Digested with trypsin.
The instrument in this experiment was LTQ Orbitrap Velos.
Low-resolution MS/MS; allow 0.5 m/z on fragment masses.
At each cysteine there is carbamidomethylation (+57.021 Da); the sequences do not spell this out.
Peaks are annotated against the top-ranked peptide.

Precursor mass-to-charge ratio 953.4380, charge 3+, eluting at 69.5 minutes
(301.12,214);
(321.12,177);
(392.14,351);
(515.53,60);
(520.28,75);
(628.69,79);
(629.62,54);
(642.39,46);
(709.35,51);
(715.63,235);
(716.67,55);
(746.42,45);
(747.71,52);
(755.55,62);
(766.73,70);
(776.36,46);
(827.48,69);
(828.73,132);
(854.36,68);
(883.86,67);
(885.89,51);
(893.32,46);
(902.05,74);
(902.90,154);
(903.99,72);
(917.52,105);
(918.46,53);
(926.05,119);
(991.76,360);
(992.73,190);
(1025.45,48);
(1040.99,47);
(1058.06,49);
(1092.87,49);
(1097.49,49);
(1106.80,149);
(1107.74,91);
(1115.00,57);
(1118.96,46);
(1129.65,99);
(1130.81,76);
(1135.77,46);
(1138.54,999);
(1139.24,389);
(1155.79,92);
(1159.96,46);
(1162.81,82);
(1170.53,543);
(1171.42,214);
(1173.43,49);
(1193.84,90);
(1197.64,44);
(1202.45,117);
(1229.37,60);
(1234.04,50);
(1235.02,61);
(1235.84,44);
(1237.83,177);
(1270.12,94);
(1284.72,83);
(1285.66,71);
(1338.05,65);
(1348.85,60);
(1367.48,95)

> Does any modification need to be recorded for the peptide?
Yes, as follows: oxidation on M10.

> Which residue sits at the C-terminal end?
R = arginine.

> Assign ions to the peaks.
y4 = 515.53; y5 +L = 628.69; y6 +S = 715.63; y7 +L = 828.73; y8 +Y = 991.76; y9 +D = 1106.80; y19 2+ = 1170.53; b2 +CC = 321.12; b3 +A = 392.14; b4 +K = 520.28; b6 +PE = 746.42; b20 2+ = 1229.37; y6 isotope = 716.67; y8 isotope = 992.73; y9 isotope = 1107.74

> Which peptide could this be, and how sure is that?
CCAKPESERM[+15.9949]PCTEDYLSLILNR (confident, 99%)

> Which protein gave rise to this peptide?
Albumin (ALB, P14639), residues 460 to 482; the same sequence is also encoded elsewhere (other genes: 1).